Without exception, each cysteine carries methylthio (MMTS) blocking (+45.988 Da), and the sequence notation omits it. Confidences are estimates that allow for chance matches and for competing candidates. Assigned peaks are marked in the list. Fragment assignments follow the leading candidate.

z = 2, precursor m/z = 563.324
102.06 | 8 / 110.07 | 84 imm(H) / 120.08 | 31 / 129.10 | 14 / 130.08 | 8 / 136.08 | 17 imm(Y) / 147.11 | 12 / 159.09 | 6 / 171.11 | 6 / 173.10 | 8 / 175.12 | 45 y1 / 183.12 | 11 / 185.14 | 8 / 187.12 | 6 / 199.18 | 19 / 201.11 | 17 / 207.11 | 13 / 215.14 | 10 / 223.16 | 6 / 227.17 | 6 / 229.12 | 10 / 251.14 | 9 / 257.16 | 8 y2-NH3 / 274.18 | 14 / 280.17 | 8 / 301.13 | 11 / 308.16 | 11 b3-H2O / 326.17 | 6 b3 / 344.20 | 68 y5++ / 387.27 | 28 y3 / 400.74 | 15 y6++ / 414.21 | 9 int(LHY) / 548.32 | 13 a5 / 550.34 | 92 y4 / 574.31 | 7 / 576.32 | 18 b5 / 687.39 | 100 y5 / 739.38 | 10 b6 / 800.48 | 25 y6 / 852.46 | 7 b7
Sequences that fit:
- (pyro)-QTLLHYLVR [secure, 99%]
Mods: cyclisation to pyroglutamate on the N-terminus
Formula: C53H84N14O13
Explained intensity: 69%
Bond coverage: 6 of 8
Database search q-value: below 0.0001

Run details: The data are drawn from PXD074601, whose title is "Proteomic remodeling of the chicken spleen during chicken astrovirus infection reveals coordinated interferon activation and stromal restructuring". Organism of origin: Gallus gallus. The sample: strain: specific-pathogen-free White Leghorn; material: spleen; time: 4 days post-infection. Enzyme: trypsin. Acquisition was done on Q Exactive.